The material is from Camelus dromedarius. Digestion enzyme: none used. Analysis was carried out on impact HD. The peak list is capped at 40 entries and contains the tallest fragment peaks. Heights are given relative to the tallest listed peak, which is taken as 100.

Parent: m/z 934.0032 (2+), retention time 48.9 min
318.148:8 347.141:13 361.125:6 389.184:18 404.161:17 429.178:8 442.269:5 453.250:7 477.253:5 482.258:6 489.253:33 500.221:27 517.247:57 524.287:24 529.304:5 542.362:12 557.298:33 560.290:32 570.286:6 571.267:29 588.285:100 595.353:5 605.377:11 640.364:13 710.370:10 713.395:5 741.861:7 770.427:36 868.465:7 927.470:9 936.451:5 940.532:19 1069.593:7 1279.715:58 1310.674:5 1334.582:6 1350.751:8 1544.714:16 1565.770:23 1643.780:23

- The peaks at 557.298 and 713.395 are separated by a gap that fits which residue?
  The spacing comes out at 156.097. That corresponds to arginine (R), residue mass 156.101.

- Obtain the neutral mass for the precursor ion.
  That works out to 1865.992 Da: (m/z − 1.00728) × 2.

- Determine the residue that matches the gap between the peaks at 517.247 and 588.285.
  The gap amounts to 71.038; the matching residue is alanine (A) at residue mass 71.037.

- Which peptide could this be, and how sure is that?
  AQM[Oxidation]GLAPLEGIGRPEQAL
Confidence in the match: confident
Competing matches: none

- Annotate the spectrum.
  318.148 int(M[Oxidation]GL); 347.141 b3; 389.184 int(M[Oxidation]GLA); 404.161 b4; 453.250 b5-CH4SO; 489.253 a5; 500.221 b5-NH3; 517.247 b5; 524.287 b6-CH4SO; 557.298 y5; 560.290 a6; 570.286 b6-H2O; 571.267 b6-NH3; 588.285 b6; 640.364 y12++; 713.395 y6; 770.427 y7; 868.465 b17++; 927.470 b9; 940.532 y9; 1069.593 y10; 1279.715 y12; 1310.674 b13; 1350.751 y13

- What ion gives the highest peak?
  The ion b6 accounts for m/z 588.285: the first 6 residues (AQMGLA), charge 1+.

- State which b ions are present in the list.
  b3, b4, b5, b6, b9, b13 and b17.